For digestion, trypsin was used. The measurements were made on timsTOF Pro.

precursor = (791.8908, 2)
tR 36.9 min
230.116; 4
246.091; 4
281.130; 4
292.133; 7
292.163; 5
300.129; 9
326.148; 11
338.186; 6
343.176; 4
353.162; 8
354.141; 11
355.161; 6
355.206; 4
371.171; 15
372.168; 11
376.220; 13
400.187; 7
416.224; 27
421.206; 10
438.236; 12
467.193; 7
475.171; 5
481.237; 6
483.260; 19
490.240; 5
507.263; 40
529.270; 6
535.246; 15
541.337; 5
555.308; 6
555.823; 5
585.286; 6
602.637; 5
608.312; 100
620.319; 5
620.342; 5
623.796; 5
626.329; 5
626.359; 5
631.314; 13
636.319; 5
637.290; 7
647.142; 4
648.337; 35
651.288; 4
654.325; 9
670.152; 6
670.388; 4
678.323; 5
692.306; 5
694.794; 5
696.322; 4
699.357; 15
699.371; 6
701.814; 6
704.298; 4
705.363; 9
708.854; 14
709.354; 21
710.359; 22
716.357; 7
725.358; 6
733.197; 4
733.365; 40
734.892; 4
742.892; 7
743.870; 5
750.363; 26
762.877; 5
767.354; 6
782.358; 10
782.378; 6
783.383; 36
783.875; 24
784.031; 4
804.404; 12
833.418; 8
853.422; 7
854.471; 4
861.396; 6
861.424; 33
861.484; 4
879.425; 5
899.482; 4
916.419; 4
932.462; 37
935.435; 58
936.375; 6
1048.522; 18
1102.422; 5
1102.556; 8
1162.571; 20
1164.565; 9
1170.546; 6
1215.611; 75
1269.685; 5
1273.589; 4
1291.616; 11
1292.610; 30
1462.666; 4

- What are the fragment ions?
  y3+ +TQK 376.220; y4+ +M 507.263; y6+ +GW 750.363; y8+ +GQ 935.435; y9+ +L 1048.522; y10+ +N 1162.571; y11+ +E 1291.616; y12++ +K 710.359; b2+ +YK 292.163; b3+ +E 421.206; b4+ +N 535.246; b5+ +L 648.337; b6+ +G 705.363; b7+ +Q 833.418; y4-NH3+ 490.240; y7-NH3+ 861.396; y11-H2O+ 1273.589; b5-NH3+ 631.314; a5+ 620.342; prec-NH3++ 783.383; int(QGW) 372.168

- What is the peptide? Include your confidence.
  YKENLGQGWMTQK
Match confidence: 0.99
Also possible: none

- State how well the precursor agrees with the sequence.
  The calculated m/z equals 791.8878; accordingly, the error equals +3.8 ppm.